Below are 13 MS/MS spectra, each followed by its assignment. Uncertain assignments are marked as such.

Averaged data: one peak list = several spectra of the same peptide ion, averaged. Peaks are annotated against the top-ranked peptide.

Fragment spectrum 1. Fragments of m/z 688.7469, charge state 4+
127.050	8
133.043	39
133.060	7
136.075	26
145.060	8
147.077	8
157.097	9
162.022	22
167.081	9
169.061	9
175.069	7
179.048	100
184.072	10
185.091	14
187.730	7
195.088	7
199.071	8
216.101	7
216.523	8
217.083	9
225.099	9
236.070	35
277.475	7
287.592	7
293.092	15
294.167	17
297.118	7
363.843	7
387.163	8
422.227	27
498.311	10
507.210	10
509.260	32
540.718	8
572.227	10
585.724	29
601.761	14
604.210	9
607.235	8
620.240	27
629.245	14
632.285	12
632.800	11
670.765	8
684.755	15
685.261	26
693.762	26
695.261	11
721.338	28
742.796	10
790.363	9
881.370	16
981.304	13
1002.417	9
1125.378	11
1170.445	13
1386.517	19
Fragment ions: y_1+ = 179.048 | y_2+ = 236.070 | y_3+ = 293.092 | y_6+ = 604.210 | y_9+ = 981.304 | b_2+ = 294.167 | b_3+ = 422.227 | b_4+ = 509.260 | b_6+ = 721.338 | b_7+ = 881.370 | b_9+ = 1170.445 | b_9++ = 585.724 | b_10++ = 629.245 | b_11+ = 1386.517 | b_11++ = 693.762 | b_10-H2O++ = 620.240 | b_11-H2O++ = 684.755 | int. SG-H2O = 127.050 | int. SG = 145.060 | int. SS-CO = 147.077 | int. SP-CO = 157.097 | int. SP-H2O = 167.081 | int. SS = 175.069 | int. SP = 185.091 | int. ES-H2O = 199.071 | int. QS = 216.101 | int. ES = 217.083 | int. HS = 225.099 | imm C(cam) = 133.043
Peptide: RHQSPDC(cam)C(cam)ESEPSGGSGC(cam)C(cam)HSSGGC(cam)
How sure: 0.99
Next best: none found

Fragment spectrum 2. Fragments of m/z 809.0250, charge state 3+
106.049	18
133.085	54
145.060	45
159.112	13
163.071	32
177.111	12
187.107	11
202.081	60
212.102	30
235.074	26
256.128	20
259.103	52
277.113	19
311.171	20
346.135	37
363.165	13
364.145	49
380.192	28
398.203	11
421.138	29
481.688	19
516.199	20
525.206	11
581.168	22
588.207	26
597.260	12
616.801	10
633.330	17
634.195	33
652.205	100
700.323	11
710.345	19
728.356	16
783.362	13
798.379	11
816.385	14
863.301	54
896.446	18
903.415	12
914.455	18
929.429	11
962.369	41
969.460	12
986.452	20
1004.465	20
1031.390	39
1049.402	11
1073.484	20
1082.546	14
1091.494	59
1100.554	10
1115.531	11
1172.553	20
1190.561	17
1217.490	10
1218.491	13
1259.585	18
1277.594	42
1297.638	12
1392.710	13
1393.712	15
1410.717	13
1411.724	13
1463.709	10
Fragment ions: y_1+ = 106.049 | y_2+ = 163.071 | y_4+ = 277.113 | y_5+ = 364.145 | y_9+ = 816.385 | y_10+ = 903.415 | y_11+ = 1004.465 | y_12+ = 1091.494 | y_13+ = 1190.561 | y_14+ = 1277.594 | b_2+ = 235.074 | b_4+ = 421.138 | b_5+ = 581.168 | b_6+ = 652.205 | b_8+ = 863.301 | b_9+ = 962.369 | b_10+ = 1049.402 | y_2-H2O+ = 145.060 | y_3-H2O+ = 202.081 | y_4-H2O+ = 259.103 | y_5-H2O+ = 346.135 | y_9-H2O+ = 798.379 | y_11-H2O+ = 986.452 | y_12-H2O+ = 1073.484 | y_13-H2O+ = 1172.553 | y_14-H2O+ = 1259.585 | b_6-CH4SO+ = 588.207 | b_6-H2O+ = 634.195 | b_10-H2O+ = 1031.390 | b_12-H2O+ = 1217.490 | int. VS-CO = 159.112 | int. VS = 187.107 | int. PN = 212.102 | int. PNV = 311.171 | int. PNVS = 398.203 | b_12-H2O+ isotope = 1218.491
Peptide: M(ox)SGEC(cam)APNVSVSVSTSHTTISGGGS
How sure: 0.99
Next best: none found

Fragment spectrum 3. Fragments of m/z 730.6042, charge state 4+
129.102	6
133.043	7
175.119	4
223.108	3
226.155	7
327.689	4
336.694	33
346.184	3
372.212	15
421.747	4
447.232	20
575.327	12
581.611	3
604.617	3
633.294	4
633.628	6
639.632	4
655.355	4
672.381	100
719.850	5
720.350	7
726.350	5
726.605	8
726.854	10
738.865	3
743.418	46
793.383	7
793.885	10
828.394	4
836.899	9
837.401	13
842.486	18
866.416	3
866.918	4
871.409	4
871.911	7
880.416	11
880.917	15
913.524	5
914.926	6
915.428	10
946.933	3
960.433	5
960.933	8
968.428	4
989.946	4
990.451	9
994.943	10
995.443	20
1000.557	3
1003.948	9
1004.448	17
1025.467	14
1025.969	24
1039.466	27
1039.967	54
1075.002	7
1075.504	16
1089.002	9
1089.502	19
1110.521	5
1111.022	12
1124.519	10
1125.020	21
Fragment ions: y_1+ = 175.119 | y_3+ = 346.184 | y_4+ = 447.232 | y_5+ = 575.327 | y_6+ = 672.381 | y_6++ = 336.694 | y_7+ = 743.418 | y_7++ = 372.212 | y_8+ = 842.486 | y_8++ = 421.747 | y_9+ = 913.524 | y_10+ = 1000.557 | b_9+ = 968.428 | b_13++ = 719.850 | b_14++ = 793.383 | b_15++ = 836.899 | b_16++ = 880.416 | b_17++ = 960.433 | b_18++ = 1003.948 | b_19++ = 1039.466 | b_20++ = 1089.002 | b_21++ = 1124.519 | y_6-NH3+ = 655.355 | y_6-H2O++ = 327.689 | b_16-H2O++ = 871.409 | b_18-H2O++ = 994.943 | a_2+ = 223.108 | int. PK = 226.155 | imm C(cam) = 133.043 | b_13++ isotope = 720.350 | b_14++ isotope = 793.885 | b_15++ isotope = 837.401 | b_16-H2O++ isotope = 871.911 | b_16++ isotope = 880.917 | b_17++ isotope = 960.933 | b_18-H2O++ isotope = 995.443 | b_18++ isotope = 1004.448 | b_19++ isotope = 1039.967 | b_20++ isotope = 1089.502 | b_21++ isotope = 1125.020
Peptide: SYRISSGC(cam)GVTRNFSSC(cam)SAVAPKTGNR
How sure: 0.99
Next best: none found

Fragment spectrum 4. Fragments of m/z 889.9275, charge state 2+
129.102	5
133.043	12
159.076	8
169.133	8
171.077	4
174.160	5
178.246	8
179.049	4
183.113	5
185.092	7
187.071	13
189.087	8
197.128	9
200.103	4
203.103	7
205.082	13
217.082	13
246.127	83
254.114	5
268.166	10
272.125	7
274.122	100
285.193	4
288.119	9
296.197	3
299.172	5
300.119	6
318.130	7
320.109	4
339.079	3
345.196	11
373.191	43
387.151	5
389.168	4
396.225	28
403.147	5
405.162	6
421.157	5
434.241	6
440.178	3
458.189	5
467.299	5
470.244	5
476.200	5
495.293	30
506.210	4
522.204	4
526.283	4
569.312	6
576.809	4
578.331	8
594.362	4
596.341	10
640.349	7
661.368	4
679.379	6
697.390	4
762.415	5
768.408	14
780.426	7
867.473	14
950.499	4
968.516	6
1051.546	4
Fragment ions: y_2+ = 205.082 | y_3+ = 320.109 | y_4+ = 421.157 | y_5+ = 522.204 | b_2+ = 274.122 | b_3+ = 373.191 | b_4+ = 470.244 | b_5+ = 569.312 | b_6+ = 640.349 | b_7+ = 768.408 | b_8+ = 867.473 | b_9+ = 968.516 | y_2-H2O+ = 187.071 | y_4-H2O+ = 403.147 | a_1+ = 133.043 | a_2+ = 246.127 | a_3+ = 345.196 | int. VP-CO = 169.133 | int. TS-H2O = 171.077 | int. TT-H2O = 185.092 | int. TS = 189.087 | int. VP = 197.128 | int. AQ = 200.103 | int. TT = 203.103 | int. TD = 217.082 | int. PVA = 268.166 | int. TDA = 288.119 | int. VPV = 296.197 | int. VAQ = 299.172 | int. TTD-H2O = 300.119 | int. TTD = 318.130 | int. TTDA = 389.168 | int. PVAQ = 396.225 | int. STTD = 405.162 | int. PVAQV = 495.293 | int. PVAQVT = 596.341
Peptide: C(cam)IVPVAQVTTTSTTDAD
How sure: 0.99
Next best: none found

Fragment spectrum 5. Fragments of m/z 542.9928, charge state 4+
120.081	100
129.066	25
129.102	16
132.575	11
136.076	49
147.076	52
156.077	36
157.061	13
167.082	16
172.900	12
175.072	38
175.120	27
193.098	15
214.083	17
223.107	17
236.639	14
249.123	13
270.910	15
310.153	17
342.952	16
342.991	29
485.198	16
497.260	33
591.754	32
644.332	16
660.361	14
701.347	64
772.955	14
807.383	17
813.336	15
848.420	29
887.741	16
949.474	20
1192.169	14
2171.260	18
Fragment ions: y_1+ = 175.120 | y_4+ = 497.260 | y_5+ = 644.332 | y_6+ = 701.347 | y_7+ = 848.420 | y_8+ = 949.474 | b_2+ = 175.072 | b_2-H2O+ = 157.061 | b_3-H2O+ = 214.083 | a_2+ = 147.076 | int. TF = 249.123 | imm F = 120.081 | imm Y = 136.076
Peptide: SSGYGQHGSSSGQTFGFGQHR
How sure: 0.90
Next best: none found

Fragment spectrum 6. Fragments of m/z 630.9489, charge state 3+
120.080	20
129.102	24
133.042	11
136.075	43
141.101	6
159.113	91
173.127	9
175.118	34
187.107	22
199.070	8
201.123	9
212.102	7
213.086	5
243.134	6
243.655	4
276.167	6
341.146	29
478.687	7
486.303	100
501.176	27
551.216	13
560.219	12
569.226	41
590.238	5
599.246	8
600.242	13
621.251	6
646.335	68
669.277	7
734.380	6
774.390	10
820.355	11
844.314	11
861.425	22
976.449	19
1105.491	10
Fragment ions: y_1+ = 175.118 | y_2+ = 276.167 | y_4+ = 486.303 | y_4++ = 243.655 | y_5+ = 646.335 | y_6+ = 774.390 | y_7+ = 861.425 | y_8+ = 976.449 | y_9+ = 1105.491 | b_2+ = 187.107 | a_2+ = 159.113 | int. PD = 213.086 | int. PDQ = 341.146 | int. PDQC(cam) = 501.176 | int. PDQC(cam)V = 600.242 | imm C(cam) = 133.042
Peptide: SVPDQC(cam)VEDSQC(cam)PLTR
How sure: 0.99
Next best: none found

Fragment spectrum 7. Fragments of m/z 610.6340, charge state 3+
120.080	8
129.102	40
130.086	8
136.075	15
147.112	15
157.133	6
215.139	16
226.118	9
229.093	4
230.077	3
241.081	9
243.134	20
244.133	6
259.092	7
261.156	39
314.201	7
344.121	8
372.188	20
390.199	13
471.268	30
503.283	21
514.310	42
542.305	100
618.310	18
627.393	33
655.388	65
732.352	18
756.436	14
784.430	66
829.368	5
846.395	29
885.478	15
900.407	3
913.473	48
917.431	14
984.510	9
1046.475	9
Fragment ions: y_1+ = 147.112 | y_2+ = 261.156 | y_3+ = 390.199 | y_4+ = 503.283 | y_5+ = 618.310 | y_6+ = 732.352 | y_7+ = 846.395 | y_8+ = 917.431 | y_9+ = 1046.475 | b_2+ = 244.133 | b_4+ = 471.268 | b_5+ = 542.305 | b_6+ = 655.388 | b_7+ = 784.430 | b_8+ = 913.473 | b_9+ = 984.510 | y_1-H2O+ = 129.102 | y_1-NH3+ = 130.086 | y_3-H2O+ = 372.188 | y_4-H2O++ = 243.134 | y_7-NH3+ = 829.368 | y_8-NH3+ = 900.407 | b_2-H2O+ = 226.118 | a_7+ = 756.436 | a_8+ = 885.478 | int. NN = 229.093 | int. ND = 230.077 | int. EE-H2O = 241.081 | int. EE = 259.092 | int. NND = 344.121
Peptide: DKVQALEEANNDLENK
How sure: 0.99
Next best: none found

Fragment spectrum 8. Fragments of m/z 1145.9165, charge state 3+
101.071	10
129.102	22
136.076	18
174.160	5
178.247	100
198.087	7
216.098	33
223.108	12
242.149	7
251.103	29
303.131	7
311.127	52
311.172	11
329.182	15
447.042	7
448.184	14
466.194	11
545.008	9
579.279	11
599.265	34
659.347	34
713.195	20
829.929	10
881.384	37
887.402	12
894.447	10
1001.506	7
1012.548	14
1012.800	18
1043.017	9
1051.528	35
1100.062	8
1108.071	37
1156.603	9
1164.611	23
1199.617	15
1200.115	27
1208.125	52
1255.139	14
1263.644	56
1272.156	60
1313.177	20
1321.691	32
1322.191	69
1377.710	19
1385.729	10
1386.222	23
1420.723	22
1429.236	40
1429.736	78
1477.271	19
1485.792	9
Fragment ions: y_5+ = 659.347 | y_14++ = 829.929 | y_15++ = 894.447 | y_18++ = 1051.528 | y_19++ = 1108.071 | y_20++ = 1164.611 | y_21++ = 1208.125 | y_22++ = 1272.156 | y_23++ = 1321.691 | y_24++ = 1385.729 | y_25++ = 1429.236 | y_26++ = 1485.792 | b_2+ = 251.103 | b_4+ = 466.194 | b_5+ = 579.279 | y_18-NH3++ = 1043.017 | y_21-NH3++ = 1199.617 | y_22-NH3++ = 1263.644 | y_23-NH3++ = 1313.177 | y_25-NH3++ = 1420.723 | y_26-NH3++ = 1477.271 | b_4-H2O+ = 448.184 | a_2+ = 223.108 | int. SQ-H2O = 198.087 | int. SQ = 216.098 | int. QL = 242.149 | int. SSQ = 303.131 | int. SQL-H2O = 311.172 | int. SQL = 329.182 | imm Q = 101.071 | imm Y = 136.076 | y_21-NH3++ isotope = 1200.115 | y_23++ isotope = 1322.191 | y_24++ isotope = 1386.222 | y_25++ isotope = 1429.736
Peptide: YSSQLSQVQSLITNVESQLAEIRSDLERQN
How sure: 0.90
Next best: none found

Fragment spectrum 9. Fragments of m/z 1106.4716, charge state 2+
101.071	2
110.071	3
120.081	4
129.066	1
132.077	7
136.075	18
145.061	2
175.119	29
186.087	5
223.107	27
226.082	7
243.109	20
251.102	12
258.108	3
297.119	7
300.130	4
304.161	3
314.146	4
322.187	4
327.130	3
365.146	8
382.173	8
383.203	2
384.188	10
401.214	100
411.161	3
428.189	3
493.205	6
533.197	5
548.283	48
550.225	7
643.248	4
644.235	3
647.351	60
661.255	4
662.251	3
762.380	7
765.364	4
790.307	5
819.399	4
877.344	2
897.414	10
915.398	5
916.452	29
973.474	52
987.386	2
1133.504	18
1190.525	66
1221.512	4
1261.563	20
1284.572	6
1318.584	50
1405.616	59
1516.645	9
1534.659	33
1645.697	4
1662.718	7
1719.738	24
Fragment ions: y_1+ = 175.119 | y_2+ = 304.161 | y_3+ = 401.214 | y_4+ = 548.283 | y_5+ = 647.351 | y_6+ = 762.380 | y_7+ = 819.399 | y_8+ = 916.452 | y_9+ = 973.474 | y_10+ = 1133.504 | y_11+ = 1190.525 | y_12+ = 1261.563 | y_13+ = 1318.584 | y_14+ = 1405.616 | y_15+ = 1534.659 | y_16+ = 1662.718 | y_17+ = 1719.738 | b_2+ = 251.102 | b_3+ = 365.146 | b_4+ = 493.205 | b_5+ = 550.225 | y_3-H2O+ = 383.203 | y_3-NH3+ = 384.188 | y_15-H2O+ = 1516.645 | y_16-NH3+ = 1645.697 | y_18-H2O++ = 915.398 | b_5-NH3+ = 533.197 | b_6-NH3+ = 661.255 | b_7-NH3+ = 790.307 | a_2+ = 223.107 | int. GA = 129.066 | int. SG = 145.061 | int. QG = 186.087 | int. NQ = 243.109 | int. QE = 258.108 | int. NQG = 300.130 | int. QGQ = 314.146 | int. GPGD = 327.130 | int. NQGQ = 428.189 | imm Q = 101.071 | imm F = 120.081 | imm Y = 136.075 | b_6-NH3+ isotope = 662.251
Peptide: SYNQGQESGAGC(cam)GPGDVFPER
How sure: 0.99
Next best: none found

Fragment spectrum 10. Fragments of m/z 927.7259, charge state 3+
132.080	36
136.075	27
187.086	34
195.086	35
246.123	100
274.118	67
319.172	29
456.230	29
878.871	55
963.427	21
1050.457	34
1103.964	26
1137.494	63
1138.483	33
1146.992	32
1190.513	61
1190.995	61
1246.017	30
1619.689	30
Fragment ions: y_3+ = 319.172 | y_4+ = 456.230 | y_8+ = 963.427 | y_9+ = 1050.457 | y_10+ = 1137.494 | y_16+ = 1619.689 | y_17++ = 878.871 | y_22++ = 1146.992 | y_23++ = 1190.513 | b_2+ = 274.118 | y_22-NH3++ = 1138.483 | y_24-NH3++ = 1246.017 | a_2+ = 246.123 | int. HG = 195.086 | imm Y = 136.075 | y_23++ isotope = 1190.995
Peptide: SWQSSGYTQHGSGSGHSSSYEQHGSR
How sure: 0.90
Next best: none found

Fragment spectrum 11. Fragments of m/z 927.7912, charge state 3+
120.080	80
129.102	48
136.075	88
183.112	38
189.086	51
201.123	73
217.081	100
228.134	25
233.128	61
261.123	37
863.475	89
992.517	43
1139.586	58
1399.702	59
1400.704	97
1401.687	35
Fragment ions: y_7+ = 863.475 | y_8+ = 992.517 | y_9+ = 1139.586 | y_11+ = 1399.702 | b_2+ = 228.134 | int. TS = 189.086 | int. DT = 217.081 | int. PY-CO = 233.128 | int. PY = 261.123 | imm F = 120.080 | imm Y = 136.075 | y_11+ isotope = 1400.704 | y_11+ 2nd isotope = 1401.687
Peptide: QVDTSTRTHNLEPYFESFINNLR
How sure: 0.60
Next best: none found

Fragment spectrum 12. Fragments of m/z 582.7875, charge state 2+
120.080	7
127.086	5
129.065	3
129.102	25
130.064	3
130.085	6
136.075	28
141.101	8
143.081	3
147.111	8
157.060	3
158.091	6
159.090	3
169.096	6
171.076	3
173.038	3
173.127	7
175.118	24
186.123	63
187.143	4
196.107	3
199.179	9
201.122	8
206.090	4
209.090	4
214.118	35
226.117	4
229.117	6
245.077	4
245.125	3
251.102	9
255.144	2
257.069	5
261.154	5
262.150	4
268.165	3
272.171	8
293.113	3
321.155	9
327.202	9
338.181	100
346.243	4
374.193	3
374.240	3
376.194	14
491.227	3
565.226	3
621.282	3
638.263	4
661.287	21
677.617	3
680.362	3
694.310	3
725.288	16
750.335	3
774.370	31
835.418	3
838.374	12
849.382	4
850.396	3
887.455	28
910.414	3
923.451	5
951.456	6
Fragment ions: y_1+ = 175.118 | y_2+ = 262.150 | y_3+ = 376.194 | y_4+ = 491.227 | y_5+ = 638.263 | y_6+ = 725.288 | y_7+ = 838.374 | y_8+ = 951.456 | b_2+ = 214.118 | b_3+ = 327.202 | y_1-NH3+ = 158.091 | y_2-NH3+ = 245.125 | y_6-CH4SO+ = 661.287 | y_7-CH4SO+ = 774.370 | y_8-CH4SO+ = 887.455 | b_2-H2O+ = 196.107 | a_2+ = 186.123
Peptide: NVILSM(ox)DNSR
How sure: 0.99
Next best: none found

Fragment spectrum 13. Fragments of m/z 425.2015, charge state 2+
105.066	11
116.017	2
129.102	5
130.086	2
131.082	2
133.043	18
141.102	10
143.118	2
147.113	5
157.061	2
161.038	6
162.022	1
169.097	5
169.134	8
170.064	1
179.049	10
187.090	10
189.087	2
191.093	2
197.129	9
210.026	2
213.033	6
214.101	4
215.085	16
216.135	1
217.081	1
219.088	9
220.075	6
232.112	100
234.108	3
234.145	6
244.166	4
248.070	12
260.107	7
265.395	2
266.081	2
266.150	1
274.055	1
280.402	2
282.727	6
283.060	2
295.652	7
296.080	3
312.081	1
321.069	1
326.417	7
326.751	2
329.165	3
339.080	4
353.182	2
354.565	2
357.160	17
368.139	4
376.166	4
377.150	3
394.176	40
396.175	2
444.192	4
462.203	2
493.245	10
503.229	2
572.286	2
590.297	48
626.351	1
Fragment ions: y_1+ = 147.113 | y_2+ = 234.145 | y_3+ = 394.176 | y_4+ = 493.245 | y_5+ = 590.297 | y_5++ = 295.652 | b_2+ = 260.107 | b_3+ = 357.160 | y_1-H2O+ = 129.102 | y_1-NH3+ = 130.086 | y_2-H2O+ = 216.135 | y_3-H2O+ = 376.166 | y_3-NH3+ = 377.150 | y_5-H2O+ = 572.286 | a_1+ = 133.043 | a_2+ = 232.112 | a_3+ = 329.165 | int. VP-CO = 169.134 | int. VP = 197.129 | int. C(cam)S-CO = 220.075 | int. C(cam)S = 248.070 | int. PVC(cam)S = 444.192
Peptide: C(cam)VPVC(cam)SK
How sure: 0.99
Next best: none found

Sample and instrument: Biological source: Homo sapiens. For these spectra the fragmentation method was HCD.